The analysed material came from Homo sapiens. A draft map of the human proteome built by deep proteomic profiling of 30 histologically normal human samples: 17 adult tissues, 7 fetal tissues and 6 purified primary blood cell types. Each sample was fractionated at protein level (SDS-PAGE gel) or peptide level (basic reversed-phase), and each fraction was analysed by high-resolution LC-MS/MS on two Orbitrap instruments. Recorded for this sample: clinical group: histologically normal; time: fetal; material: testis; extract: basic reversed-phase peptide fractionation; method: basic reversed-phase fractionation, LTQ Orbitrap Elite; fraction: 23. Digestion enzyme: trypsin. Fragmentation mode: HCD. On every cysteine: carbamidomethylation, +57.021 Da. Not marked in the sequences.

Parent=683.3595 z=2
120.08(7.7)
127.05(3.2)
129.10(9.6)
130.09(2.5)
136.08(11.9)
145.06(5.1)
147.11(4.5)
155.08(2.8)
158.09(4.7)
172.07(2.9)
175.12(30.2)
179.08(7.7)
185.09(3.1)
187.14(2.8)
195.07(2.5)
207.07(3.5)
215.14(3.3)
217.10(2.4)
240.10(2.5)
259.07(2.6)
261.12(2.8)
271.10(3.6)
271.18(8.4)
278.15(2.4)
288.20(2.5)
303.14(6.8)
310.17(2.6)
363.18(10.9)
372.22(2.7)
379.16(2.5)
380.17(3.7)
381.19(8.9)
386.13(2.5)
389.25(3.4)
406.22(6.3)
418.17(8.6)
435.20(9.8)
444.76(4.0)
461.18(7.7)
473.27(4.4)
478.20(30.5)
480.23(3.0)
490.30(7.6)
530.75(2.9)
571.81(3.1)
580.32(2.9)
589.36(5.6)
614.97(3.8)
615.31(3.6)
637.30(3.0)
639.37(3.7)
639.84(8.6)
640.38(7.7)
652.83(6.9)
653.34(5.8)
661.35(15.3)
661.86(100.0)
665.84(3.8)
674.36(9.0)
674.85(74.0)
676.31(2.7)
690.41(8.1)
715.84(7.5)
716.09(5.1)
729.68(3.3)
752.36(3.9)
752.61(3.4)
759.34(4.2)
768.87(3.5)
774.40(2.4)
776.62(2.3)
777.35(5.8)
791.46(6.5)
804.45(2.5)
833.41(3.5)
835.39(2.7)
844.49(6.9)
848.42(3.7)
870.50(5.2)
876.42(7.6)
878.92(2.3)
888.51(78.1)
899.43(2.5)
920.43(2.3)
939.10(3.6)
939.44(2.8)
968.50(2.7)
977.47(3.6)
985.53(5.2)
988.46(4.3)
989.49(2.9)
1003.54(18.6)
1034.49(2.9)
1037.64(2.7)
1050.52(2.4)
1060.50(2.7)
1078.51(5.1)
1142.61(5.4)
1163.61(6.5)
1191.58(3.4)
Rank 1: (carb)-YRDPTTVTTLR
Confidence in the match: 99%
Other candidates: none
PTMs: carbamylation on the N-terminus; Elemental formula: C58H96N18O20; Mass error: -0.3 ppm; Explained intensity: 54%; Measured neutral mass: 1364.704 Da
Labelled peaks:
136.08: immonium Y
158.09: y1-17
175.12: y1
179.08: a1
187.14: internal TL-28
207.07: b1
215.14: internal TL
271.18: y2-17
288.20: y2
363.18: b2
372.22: y3-17
380.17: b6-18^2+
389.25: y3
444.76: y8^2+
461.18: b3-17
473.27: y4-17
478.20: b3
480.23: b8-18^2+
490.30: y4
530.75: b9-18^2+
571.81: y10-17^2+
580.32: y10^2+
589.36: y5
674.36: parent-18^2+
674.85: parent-17^2+
676.31: b5
690.41: y6
759.34: b6-18
777.35: b6
791.46: y7
848.42: a7
870.50: y8-18
876.42: b7
888.51: y8
977.47: b8
985.53: y9-18
1003.54: y9
1050.52: a9
1060.50: b9-18
1078.51: b9
1142.61: y10-17